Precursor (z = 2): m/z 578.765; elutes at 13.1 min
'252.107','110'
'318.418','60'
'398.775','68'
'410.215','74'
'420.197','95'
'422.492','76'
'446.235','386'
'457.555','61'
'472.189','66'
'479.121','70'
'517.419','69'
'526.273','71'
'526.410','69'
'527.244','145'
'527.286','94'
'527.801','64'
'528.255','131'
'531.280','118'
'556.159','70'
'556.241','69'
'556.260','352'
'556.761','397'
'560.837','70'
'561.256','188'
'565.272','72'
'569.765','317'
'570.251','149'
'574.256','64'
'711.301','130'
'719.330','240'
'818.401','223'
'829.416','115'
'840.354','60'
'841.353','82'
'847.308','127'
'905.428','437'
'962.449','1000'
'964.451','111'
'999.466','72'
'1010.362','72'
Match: H[Carbamidomethyl]GSVSADEAAR
P(correct): 0.55
Runners-up: [Carbamidomethyl]-HGSVSADEAAR 0.30
The peaks do not settle the modification site.
Protein match: Ceroid-lipofuscinosis neuronal protein 6 (CLN6, Q9NWW5); Position in protein: 29-39; Species: Homo sapiens; Precursor neutral mass: 1155.515 Da
Peaks accounted for for the leading candidate: 252.107: b2, 420.197: b4-H2O, 446.235: y4, 561.256: y5, 569.765: prec-H2O++, 570.251: prec-NH3++, 711.301: b7, 719.330: y7, 818.401: y8, 840.354: b8, 905.428: y9, 962.449: y10

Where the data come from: Sample: Homo sapiens. Sample conditions: strain: FreeStyle 293-F; material: cells; treatment: vehicle (DMSO); time: 10 min. Peptides were produced with trypsin as the protease.